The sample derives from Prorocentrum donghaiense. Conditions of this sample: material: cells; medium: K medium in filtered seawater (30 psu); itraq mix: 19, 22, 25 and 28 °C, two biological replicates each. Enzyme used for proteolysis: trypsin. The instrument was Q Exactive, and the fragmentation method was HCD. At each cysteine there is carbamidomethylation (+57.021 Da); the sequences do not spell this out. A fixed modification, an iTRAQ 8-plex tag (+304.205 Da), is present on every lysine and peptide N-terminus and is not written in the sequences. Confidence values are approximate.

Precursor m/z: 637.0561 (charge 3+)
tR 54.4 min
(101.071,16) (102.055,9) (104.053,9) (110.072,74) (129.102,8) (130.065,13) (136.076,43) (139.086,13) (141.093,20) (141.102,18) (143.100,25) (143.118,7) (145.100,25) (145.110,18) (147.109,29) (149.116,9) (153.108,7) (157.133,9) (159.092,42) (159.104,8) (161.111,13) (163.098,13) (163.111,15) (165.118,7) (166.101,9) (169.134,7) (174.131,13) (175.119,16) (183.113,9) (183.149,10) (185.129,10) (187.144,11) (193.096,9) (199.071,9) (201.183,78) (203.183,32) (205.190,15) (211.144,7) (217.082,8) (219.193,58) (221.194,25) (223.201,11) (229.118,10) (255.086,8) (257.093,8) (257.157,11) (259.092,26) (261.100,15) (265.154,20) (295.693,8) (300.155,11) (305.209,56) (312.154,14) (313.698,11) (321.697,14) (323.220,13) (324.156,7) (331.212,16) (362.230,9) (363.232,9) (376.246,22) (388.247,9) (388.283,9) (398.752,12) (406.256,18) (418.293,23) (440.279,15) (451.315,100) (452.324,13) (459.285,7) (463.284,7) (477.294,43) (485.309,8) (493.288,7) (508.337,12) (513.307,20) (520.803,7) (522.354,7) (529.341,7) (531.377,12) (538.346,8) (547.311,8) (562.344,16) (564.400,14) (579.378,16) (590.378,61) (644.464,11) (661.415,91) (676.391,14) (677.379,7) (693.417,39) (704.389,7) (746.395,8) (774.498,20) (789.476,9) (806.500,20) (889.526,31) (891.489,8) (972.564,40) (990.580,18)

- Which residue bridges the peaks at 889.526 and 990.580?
  Spacing 101.054 -> threonine (T), residue mass 101.048.

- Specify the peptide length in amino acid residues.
  Number of residues: 12.

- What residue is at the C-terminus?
  It is lysine (K).

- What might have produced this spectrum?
  TAIAIDTILNQK (firm)

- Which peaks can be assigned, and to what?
  y1 (451.315), y2 (579.378), y3 (693.417), y4 (806.500), b1 (406.256), b2 (477.294), b3 (590.378), b4 (661.415), b5 (774.498), b6 (889.526), b7 (990.580), y2-NH3 (562.344), y3-NH3 (676.391), y4-NH3 (789.476), b2-H2O (459.285), b7-H2O (972.564), AID internal (300.155), imm Q (101.071), tag ion (305.209)

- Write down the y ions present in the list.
  y1, y2, y3 and y4.

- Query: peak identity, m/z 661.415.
  That peak, m/z 661.415, is b4: the first 4 residues (TAIA), charge 1+.

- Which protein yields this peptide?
  ATP synthase subunit alpha (PCOR1329_LOCUS52750, A0ABN9UY11, Prorocentrum cordatum), residues 235 to 246; number of other genes with the same peptide: 3.